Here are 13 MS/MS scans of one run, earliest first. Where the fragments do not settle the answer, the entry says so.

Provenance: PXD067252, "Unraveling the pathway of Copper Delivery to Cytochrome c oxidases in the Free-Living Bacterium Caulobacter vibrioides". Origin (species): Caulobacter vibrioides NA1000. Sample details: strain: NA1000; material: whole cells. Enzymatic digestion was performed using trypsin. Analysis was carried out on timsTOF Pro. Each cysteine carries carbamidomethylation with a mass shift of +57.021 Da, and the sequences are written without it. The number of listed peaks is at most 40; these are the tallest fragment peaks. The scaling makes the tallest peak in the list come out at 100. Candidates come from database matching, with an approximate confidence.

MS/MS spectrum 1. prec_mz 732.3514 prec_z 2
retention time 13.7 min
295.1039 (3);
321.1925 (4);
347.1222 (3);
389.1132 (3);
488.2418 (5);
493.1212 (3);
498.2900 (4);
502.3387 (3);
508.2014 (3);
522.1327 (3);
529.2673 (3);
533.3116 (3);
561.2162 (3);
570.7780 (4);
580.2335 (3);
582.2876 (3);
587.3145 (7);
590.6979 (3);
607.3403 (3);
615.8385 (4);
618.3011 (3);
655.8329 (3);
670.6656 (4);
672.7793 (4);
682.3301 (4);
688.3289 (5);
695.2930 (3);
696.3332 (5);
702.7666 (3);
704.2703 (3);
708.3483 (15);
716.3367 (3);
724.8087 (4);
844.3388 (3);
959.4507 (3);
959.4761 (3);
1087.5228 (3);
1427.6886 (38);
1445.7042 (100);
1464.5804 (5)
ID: no confident match
Observed mass: 1462.688 Da

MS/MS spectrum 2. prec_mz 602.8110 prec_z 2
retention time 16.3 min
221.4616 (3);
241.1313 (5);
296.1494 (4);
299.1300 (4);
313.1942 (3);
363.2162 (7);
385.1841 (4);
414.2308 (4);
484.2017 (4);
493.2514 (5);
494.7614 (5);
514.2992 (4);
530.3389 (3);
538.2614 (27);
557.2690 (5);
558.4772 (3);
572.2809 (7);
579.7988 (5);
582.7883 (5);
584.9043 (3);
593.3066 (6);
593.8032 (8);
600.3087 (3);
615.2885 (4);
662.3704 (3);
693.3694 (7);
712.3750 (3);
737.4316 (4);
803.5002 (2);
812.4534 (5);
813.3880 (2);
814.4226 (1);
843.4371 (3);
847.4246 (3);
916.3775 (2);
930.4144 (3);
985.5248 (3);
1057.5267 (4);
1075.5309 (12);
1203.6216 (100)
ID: unidentified
Observed mass: 1203.607 Da

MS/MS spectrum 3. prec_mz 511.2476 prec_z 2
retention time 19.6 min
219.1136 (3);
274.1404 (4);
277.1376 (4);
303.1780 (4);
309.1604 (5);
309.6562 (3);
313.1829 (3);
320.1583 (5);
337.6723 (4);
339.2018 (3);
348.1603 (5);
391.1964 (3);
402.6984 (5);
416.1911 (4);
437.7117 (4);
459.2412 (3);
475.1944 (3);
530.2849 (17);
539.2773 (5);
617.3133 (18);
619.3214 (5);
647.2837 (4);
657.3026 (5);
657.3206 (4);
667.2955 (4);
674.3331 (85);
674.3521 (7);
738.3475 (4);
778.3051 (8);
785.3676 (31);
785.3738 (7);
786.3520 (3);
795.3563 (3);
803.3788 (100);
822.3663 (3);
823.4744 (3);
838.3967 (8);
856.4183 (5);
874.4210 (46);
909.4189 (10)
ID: unidentified
Observed mass: 1020.481 Da

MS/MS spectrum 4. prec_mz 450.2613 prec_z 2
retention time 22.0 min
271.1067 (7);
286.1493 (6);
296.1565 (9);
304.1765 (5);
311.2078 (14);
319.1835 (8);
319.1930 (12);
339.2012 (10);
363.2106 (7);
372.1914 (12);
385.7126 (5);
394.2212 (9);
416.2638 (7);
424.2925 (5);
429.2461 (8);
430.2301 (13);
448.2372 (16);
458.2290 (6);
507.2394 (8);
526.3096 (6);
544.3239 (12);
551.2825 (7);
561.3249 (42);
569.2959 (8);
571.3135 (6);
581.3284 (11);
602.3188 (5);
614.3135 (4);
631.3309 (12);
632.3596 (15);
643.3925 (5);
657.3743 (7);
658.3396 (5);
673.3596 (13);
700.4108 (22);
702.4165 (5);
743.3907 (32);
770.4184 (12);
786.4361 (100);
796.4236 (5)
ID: no reliable match
Observed mass: 898.508 Da

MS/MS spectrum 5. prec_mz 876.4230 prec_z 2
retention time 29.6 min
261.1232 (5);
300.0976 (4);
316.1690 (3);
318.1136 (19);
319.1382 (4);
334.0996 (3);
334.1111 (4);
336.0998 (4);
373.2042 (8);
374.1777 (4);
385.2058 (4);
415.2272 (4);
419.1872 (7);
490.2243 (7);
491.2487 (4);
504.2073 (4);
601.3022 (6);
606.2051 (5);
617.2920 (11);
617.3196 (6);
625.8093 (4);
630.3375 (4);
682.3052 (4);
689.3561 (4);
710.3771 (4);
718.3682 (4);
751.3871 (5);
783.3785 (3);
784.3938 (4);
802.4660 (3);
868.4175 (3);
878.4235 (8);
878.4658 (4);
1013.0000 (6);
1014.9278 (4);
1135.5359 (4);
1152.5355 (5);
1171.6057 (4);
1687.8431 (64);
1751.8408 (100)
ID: GEM[Oxidation]LAVM[Oxidation]GELGMKPEK
Probability: 85%
Theoretical neutral mass: 1750.8304 Da
Error: +0.6 ppm
Bonds covered: 5 of 15
Observed mass: 1750.831 Da
Identified fragments: b_3 at 334.0996; y_3 at 373.2042; b_6 at 617.2920; y_6 at 689.3561; y_14-CH4SO^2+ at 751.3871; y_14^2+ at 783.3785; y_10 at 1135.5359

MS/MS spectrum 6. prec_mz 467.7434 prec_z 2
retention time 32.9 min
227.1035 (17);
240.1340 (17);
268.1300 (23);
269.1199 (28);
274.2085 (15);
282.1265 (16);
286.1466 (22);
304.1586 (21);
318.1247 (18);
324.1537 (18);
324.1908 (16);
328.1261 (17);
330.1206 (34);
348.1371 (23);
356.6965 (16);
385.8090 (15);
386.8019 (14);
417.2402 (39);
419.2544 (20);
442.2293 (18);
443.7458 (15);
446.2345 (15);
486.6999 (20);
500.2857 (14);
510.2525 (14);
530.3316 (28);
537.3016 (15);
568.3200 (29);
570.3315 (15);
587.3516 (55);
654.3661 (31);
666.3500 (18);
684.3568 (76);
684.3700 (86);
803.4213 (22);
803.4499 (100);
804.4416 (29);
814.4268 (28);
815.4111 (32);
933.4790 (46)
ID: not identified
Observed mass: 933.472 Da

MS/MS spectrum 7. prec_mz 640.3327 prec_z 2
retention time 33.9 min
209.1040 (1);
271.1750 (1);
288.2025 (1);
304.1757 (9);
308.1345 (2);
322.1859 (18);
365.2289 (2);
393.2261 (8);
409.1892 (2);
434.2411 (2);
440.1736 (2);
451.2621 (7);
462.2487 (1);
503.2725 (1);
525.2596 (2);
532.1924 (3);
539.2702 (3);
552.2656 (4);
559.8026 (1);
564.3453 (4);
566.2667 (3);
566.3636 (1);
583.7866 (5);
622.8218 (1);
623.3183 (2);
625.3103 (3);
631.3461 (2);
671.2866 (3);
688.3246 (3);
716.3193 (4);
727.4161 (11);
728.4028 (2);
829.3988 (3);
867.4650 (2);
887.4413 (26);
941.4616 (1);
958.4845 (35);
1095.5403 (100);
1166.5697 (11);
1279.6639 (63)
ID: unidentified
Observed mass: 1278.651 Da

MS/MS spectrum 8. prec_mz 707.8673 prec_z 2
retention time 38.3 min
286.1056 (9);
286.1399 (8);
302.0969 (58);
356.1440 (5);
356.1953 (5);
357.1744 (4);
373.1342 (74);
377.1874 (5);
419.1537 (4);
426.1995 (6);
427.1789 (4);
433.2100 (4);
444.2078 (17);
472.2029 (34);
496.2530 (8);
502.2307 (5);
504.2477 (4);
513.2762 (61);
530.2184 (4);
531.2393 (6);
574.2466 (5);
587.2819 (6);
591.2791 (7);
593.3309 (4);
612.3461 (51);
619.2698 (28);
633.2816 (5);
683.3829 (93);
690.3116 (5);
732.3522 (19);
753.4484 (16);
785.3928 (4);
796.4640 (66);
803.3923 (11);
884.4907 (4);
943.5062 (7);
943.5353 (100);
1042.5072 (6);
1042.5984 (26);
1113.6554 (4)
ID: no reliable match
Observed mass: 1413.720 Da

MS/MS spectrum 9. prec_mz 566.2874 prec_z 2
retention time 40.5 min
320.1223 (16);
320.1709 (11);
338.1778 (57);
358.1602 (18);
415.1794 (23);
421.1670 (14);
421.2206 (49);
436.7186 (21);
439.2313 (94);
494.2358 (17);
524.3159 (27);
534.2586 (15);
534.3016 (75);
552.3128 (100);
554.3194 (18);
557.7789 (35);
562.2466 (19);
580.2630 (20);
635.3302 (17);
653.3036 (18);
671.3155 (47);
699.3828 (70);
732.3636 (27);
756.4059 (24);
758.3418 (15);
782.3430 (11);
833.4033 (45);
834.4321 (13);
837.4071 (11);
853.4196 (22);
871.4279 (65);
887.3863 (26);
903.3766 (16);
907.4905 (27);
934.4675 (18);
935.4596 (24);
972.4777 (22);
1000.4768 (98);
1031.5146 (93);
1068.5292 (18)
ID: unidentified
Observed mass: 1130.560 Da

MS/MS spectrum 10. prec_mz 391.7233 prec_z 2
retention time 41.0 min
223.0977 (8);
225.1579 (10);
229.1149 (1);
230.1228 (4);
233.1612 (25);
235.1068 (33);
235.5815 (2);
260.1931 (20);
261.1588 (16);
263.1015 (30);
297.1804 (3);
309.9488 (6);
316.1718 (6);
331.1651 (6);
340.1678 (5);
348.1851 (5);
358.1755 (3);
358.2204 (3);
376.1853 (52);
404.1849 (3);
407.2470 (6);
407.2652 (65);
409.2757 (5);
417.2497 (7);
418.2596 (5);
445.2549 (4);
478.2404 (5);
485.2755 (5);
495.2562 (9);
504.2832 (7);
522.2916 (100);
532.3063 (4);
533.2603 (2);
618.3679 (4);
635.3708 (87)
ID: no peptide assigned
Observed mass: 781.432 Da

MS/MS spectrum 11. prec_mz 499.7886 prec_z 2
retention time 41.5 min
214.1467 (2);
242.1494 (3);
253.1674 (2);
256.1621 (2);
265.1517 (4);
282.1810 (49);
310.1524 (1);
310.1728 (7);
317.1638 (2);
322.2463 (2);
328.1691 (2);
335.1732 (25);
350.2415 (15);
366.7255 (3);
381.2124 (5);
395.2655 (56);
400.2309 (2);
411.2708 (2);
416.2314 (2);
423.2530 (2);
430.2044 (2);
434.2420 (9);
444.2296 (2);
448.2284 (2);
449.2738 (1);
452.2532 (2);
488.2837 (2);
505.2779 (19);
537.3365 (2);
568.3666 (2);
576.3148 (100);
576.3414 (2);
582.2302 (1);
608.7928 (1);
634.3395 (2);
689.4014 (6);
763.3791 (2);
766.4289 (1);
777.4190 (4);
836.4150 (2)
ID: no reliable match
Observed mass: 997.563 Da

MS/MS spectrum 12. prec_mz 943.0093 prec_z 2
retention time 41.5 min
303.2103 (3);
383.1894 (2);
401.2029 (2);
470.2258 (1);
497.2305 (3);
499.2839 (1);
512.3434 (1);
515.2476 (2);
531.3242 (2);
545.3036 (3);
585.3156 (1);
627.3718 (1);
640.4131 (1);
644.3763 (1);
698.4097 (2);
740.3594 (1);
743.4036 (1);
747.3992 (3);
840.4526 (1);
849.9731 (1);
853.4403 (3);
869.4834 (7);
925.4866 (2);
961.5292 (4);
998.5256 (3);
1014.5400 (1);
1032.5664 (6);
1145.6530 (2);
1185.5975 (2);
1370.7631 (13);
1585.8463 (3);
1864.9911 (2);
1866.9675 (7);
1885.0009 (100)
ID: unknown
Observed mass: 1884.004 Da

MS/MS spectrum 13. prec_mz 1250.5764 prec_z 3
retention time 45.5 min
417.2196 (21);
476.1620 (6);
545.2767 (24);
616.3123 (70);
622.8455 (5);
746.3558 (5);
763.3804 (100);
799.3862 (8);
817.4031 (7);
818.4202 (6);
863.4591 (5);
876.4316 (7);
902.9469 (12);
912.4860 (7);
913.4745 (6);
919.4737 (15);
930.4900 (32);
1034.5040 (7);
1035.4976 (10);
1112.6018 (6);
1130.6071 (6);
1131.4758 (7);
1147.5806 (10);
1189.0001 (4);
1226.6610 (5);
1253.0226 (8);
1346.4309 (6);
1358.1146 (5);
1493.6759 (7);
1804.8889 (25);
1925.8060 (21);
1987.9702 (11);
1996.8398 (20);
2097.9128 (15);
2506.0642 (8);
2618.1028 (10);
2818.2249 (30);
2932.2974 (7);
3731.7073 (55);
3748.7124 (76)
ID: no reliable match
Observed mass: 3748.707 Da
Several fragments fit a peptide of similar m/z: TGALTNSATISLLEDYTASDSDSDGDLDGVFAQGANR, 3+, precursor 1249.91. Ions: y_4 at 417.2196; y_5 at 545.2767; y_6 at 616.3123; y_7 at 763.3804; b_9 at 817.4031; y_9 at 919.4737; b_10 at 930.4900; y_10 at 1034.5040; b_12 at 1130.6071; y_11 at 1147.5806; y_19 at 1925.8060; y_20 at 1996.8398; y_25 at 2618.1028; y_27 at 2818.2249